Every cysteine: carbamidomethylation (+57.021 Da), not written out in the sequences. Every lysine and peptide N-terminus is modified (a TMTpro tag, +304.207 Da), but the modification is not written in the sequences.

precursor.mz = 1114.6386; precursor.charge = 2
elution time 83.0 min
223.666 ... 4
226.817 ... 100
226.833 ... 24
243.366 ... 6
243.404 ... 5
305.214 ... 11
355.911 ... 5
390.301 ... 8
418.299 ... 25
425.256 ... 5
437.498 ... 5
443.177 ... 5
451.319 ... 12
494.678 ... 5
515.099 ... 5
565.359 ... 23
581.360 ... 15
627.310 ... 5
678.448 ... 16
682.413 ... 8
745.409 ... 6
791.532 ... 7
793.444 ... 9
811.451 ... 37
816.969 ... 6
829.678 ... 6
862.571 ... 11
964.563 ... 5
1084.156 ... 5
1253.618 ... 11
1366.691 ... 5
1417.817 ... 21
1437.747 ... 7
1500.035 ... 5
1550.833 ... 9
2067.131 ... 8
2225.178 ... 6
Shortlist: {"LYTEPTDEIALLNK": "99%"}
Theoretical neutral mass: 2227.2597 Da | Mass error: +1.3 ppm | From protein: Uncharacterized protein (Bd3832, Q6MGT9) | Species: Bdellovibrio bacteriovorus | Precursor neutral mass: 2227.263 Da | Order not shown by the fragments: P5-E8
Fragment matches: {"451.319": "y1", "565.359": "y2", "678.448": "y3", "791.532": "y4", "862.571": "y5", "1417.817": "y10", "418.299": "b1", "581.360": "b2", "682.413": "b3", "811.451": "b4", "1253.618": "b8", "1366.691": "b9", "1437.747": "b10", "1550.833": "b11", "793.444": "b4-H2O", "390.301": "a1", "443.177": "EPTD internal", "305.214": "intact tag"}

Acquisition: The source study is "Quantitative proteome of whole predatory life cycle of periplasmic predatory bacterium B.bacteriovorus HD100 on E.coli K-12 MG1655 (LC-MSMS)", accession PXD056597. The sample was obtained from Bdellovibrio bacteriovorus HD100. Recorded for this sample: strain: HD100 and K-12 MG1655; material: cell pellet; genotype: wild type; medium: Ca/HEPES buffer. Protease for the digest: trypsin. Spectra from Orbitrap Fusion Lumos.